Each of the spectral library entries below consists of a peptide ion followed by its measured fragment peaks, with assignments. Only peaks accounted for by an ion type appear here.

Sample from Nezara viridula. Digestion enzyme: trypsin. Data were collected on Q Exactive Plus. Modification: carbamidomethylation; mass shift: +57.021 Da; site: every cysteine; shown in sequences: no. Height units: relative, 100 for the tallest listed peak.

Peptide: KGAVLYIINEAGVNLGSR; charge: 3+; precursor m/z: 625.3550
| 136.075 | 10 | = Y immonium
| 169.097 | 3 | = b2-NH3+
| 175.119 | 7 | = y1+
| 216.097 | 3 | = internal-NE-CO
| 226.082 | 9 | = internal-NE-H2O
| 228.134 | 14 | = internal-IN
| 244.092 | 20 | = internal-NE
| 249.161 | 2 | = internal-LY-CO
| 271.140 | 3 | = internal-GVN
| 277.153 | 3 | = internal-LY
| 319.172 | 19 | = y3+
| 341.219 | 7 | = internal-IIN
| 356.229 | 7 | = b4+
| 429.779 | 3 | = b8++
| 432.255 | 10 | = y4+
| 469.313 | 13 | = b5+
| 546.298 | 47 | = y5+
| 551.315 | 13 | = b10++
| 604.380 | 3 | = a6+
| 632.376 | 29 | = b6+
| 645.371 | 16 | = y6+
| 685.363 | 2 | = y7-NH3+
| 702.388 | 100 | = y7+
| 745.460 | 75 | = b7+
| 756.406 | 2 | = y8-NH3+
| 773.426 | 55 | = y8+
| 858.544 | 36 | = b8+
| 902.471 | 17 | = y9+
| 972.588 | 15 | = b9+
| 999.487 | 7 | = y10-NH3+
| 1016.508 | 29 | = y10+
| 1101.637 | 8 | = b10+
| 1212.662 | 4 | = b12-NH3+
| 1229.683 | 3 | = b12+
Probability correct: 99%